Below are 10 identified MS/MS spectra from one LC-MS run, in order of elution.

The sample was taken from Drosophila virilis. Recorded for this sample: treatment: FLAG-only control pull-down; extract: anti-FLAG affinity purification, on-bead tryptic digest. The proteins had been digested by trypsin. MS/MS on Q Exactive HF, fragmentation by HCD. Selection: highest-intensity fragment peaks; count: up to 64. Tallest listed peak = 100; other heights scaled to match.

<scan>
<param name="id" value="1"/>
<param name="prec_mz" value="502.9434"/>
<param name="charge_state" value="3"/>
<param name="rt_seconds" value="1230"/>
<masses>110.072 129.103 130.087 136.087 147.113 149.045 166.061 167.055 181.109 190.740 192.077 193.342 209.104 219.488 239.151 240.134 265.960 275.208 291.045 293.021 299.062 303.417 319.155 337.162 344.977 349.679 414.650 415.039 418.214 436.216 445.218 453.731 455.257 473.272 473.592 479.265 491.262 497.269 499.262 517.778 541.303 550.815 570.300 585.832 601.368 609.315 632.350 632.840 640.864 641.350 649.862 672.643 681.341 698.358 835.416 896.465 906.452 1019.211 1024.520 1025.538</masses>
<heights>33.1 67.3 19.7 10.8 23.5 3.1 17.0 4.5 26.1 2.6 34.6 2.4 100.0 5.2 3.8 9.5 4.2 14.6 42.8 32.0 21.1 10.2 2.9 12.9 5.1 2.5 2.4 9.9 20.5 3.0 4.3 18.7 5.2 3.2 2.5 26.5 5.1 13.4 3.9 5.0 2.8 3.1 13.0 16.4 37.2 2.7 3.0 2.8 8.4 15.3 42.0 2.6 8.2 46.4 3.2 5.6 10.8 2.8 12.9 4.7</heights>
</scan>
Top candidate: AHQAIRNDPTQKK (90%)
Assignments: y1 at 147.113, y2 at 275.208, y5 at 601.368, y10 2+ at 585.832, y11 2+ at 649.862, y12 3+ at 479.265, b2 at 209.104, b3 at 337.162, b8 at 906.452, b8 2+ at 453.731, y1-H2O at 129.103, y1-NH3 at 130.087, y11-NH3 2+ at 641.350, b8-NH3 2+ at 445.218, a2 at 181.109, parent-NH3 3+ at 497.269, internal IRND at 499.262, Imm-H at 110.072

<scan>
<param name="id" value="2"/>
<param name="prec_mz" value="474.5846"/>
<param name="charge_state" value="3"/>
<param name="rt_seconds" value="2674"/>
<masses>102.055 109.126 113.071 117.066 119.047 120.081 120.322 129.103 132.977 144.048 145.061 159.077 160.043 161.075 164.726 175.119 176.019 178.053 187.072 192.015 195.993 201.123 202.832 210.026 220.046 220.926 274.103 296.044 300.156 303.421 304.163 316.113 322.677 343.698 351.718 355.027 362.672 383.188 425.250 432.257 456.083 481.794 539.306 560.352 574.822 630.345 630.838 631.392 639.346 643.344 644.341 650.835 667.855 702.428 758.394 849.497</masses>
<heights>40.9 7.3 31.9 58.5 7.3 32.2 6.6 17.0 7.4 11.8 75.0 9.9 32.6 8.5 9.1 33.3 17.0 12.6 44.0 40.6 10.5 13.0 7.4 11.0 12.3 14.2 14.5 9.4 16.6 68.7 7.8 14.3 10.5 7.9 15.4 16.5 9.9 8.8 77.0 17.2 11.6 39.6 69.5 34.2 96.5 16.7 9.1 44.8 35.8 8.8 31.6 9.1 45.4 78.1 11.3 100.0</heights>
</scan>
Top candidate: SGEADIFAAKKER (99%)
Assignments: y1 at 175.119, y2 at 304.163, y3 at 432.257, y4 at 560.352, y5 at 631.392, y6 at 702.428, y6 2+ at 351.718, y7 at 849.497, y7 2+ at 425.250, y8 2+ at 481.794, y9 2+ at 539.306, y10 2+ at 574.822, y11 2+ at 639.346, y12 2+ at 667.855, b2 at 145.061, b3 at 274.103, y11-H2O 2+ at 630.345, y11-NH3 2+ at 630.838, a2 at 117.066, internal GE-CO at 159.077, internal GE at 187.072, internal ADI at 300.156, internal EAD at 316.113, Imm-E at 102.055, Imm-F at 120.081

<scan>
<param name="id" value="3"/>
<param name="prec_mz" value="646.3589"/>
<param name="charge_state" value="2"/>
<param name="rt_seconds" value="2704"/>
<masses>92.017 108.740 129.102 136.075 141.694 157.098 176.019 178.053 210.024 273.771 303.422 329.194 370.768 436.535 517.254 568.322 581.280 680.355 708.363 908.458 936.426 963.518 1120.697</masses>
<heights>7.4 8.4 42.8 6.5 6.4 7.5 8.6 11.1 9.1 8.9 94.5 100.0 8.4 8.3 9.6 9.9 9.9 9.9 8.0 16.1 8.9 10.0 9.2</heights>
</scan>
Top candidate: GVVKDIVHDPGR (90%)
Assignments: y3 at 329.194, y5 at 581.280, y6 at 680.355, y8 at 908.458, y10 2+ at 568.322, b2 at 157.098, b9 at 963.518, a2 at 129.102

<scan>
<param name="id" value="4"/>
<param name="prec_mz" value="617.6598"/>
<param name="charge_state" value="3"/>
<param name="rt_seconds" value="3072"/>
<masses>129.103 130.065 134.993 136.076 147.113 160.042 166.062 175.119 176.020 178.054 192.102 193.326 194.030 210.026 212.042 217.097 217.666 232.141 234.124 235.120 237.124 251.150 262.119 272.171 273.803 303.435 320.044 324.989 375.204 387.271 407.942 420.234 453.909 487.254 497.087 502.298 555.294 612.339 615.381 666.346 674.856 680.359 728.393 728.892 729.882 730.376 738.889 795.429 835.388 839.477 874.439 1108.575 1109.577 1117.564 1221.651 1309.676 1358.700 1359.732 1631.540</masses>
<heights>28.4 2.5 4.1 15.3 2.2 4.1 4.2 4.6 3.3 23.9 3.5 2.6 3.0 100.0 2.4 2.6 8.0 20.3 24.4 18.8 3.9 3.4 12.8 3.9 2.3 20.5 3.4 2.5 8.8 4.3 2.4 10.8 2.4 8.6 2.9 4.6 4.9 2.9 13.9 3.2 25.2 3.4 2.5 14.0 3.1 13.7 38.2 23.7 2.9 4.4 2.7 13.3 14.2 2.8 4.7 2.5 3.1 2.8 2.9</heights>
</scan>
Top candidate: NFIQGAVKQNTRFDGR (90%)
Assignments: y1 at 175.119, y2 at 232.141, y12 2+ at 674.856, y13 2+ at 738.889, y14 2+ at 795.429, b2 at 262.119, b3 at 375.204, y12-NH3 2+ at 666.346, y13-H2O 2+ at 729.882, a2 at 234.124
Probable second peptide in the scan: YTKPHIGPDSHLDLVR/3 at m/z 616.66, with y3 at 387.271, y4 at 502.298, y5 at 615.381, y7 at 839.477, y10 at 1108.575

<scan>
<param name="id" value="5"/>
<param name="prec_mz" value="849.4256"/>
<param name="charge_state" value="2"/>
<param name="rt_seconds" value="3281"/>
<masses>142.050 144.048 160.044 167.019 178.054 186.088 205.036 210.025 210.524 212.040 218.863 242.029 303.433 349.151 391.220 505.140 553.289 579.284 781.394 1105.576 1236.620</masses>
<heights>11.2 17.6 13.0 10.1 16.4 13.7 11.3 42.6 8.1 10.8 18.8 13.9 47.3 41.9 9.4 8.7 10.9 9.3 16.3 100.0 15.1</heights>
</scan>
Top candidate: GQYLMPNIGYGSNKR (90%)
Assignments: y7 at 781.394, y10 at 1105.576, y10 2+ at 553.289, y11 at 1236.620, b2 at 186.088, b3 at 349.151

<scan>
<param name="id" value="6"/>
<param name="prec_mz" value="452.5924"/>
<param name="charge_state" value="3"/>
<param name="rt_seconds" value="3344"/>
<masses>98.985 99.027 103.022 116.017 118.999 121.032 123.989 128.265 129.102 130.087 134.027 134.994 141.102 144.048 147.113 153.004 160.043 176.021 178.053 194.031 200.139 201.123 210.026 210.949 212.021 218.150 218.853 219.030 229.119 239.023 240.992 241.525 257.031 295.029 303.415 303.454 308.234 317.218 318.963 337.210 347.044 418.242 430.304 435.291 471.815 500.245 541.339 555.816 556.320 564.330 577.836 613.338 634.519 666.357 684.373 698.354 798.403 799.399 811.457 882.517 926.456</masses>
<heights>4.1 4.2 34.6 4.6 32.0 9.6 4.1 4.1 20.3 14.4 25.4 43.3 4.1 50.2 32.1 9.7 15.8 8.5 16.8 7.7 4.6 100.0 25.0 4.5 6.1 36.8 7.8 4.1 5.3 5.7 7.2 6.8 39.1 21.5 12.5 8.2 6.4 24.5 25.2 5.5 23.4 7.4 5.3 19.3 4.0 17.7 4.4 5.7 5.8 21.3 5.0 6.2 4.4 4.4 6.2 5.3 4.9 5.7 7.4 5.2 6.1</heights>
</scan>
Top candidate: DLDRIANQIVAK (99%)
Assignments: y1 at 147.113, y2 at 218.150, y3 at 317.218, y4 at 430.304, y10 2+ at 564.330, b2 at 229.119, b4 at 500.245, b5 at 613.338, b6 at 684.373, b7 at 798.403, b8 at 926.456, y1-H2O at 129.102, y1-NH3 at 130.087, y2-H2O at 200.139, y5-NH3 at 541.339, y10-NH3 2+ at 555.816, b6-H2O at 666.357, a2 at 201.123, y10-NH3 2+ isotope at 556.320

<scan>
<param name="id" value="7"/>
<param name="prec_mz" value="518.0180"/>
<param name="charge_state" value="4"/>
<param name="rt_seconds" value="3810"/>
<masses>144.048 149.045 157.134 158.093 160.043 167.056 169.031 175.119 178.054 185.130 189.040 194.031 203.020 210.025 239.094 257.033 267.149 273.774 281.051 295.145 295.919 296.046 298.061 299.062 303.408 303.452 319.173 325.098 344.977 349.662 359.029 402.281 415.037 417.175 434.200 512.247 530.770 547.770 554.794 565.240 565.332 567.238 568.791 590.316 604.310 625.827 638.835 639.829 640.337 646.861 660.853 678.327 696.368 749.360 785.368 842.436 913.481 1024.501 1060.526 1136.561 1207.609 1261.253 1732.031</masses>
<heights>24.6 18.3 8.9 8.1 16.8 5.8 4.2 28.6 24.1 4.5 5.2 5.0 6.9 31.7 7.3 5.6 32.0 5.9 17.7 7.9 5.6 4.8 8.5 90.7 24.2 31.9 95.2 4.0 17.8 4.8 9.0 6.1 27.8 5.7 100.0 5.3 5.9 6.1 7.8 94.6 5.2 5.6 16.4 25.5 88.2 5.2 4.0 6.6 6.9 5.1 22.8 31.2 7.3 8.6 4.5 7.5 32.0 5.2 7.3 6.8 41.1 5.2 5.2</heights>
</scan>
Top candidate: FFKERDAELAIALMDGSR (99%)
Assignments: y1 at 175.119, y3 at 319.173, y4 at 434.200, y5 at 565.240, y6 at 678.327, y7 at 749.360, b2 at 295.145, b8 2+ at 512.247, b9 at 1136.561, b9 2+ at 568.791, b10 at 1207.609, b10 2+ at 604.310, b11 2+ at 660.853, b12 2+ at 696.368, y1-NH3 at 158.093, y4-NH3 at 417.175, a2 at 267.149, internal LA-CO at 157.134, internal LA at 185.130

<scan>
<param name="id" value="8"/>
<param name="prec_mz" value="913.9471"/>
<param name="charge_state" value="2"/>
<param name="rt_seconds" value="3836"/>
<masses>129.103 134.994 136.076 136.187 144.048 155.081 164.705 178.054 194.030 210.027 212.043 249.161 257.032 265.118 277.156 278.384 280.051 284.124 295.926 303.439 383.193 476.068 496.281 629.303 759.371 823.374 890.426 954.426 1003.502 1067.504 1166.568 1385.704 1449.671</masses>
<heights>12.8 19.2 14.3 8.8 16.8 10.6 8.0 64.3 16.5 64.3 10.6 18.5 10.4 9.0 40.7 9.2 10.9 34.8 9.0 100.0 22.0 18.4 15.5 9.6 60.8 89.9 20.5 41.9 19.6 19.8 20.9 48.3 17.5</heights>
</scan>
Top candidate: IYTPGEVLMPEAGFM(+15.99)R (90%)
Assignments: y7 at 823.374, y8 at 954.426, y9 at 1067.504, y10 at 1166.568, y13 at 1449.671, b2 at 277.156, y9-CH4SO at 1003.502, a2 at 249.161, internal PGE at 284.124, internal PGEV at 383.193, internal PGEVL at 496.281, Imm-Y at 136.076

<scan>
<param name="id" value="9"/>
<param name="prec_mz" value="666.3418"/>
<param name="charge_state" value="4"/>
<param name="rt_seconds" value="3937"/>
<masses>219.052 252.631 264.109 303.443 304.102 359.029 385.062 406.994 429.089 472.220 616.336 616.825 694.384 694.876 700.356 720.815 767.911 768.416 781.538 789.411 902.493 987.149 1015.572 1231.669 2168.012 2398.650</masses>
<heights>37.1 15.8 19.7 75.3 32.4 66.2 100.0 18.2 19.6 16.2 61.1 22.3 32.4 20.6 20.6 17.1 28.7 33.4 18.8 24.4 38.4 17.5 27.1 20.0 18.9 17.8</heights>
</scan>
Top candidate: AKELEELDEAFGVTDIIEQEKQK (90%)
Assignments: y6 at 789.411, y7 at 902.493, y8 at 1015.572, y10 at 1231.669, y10 2+ at 616.336, y12 2+ at 694.384, y13 2+ at 767.911, b6 at 700.356, y13 2+ isotope at 768.416

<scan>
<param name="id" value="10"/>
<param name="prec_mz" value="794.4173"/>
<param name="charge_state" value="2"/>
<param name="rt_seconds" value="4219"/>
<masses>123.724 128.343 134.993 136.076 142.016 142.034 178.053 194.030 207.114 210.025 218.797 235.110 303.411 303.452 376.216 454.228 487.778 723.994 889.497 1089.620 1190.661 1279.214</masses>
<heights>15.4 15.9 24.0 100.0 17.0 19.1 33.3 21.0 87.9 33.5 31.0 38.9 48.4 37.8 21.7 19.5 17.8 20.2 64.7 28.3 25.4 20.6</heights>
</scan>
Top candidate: SFYTSISEALLASAK (90%)
Assignments: y4 at 376.216, y9 at 889.497, y11 at 1089.620, y12 at 1190.661, b2 at 235.110, a2 at 207.114, Imm-Y at 136.076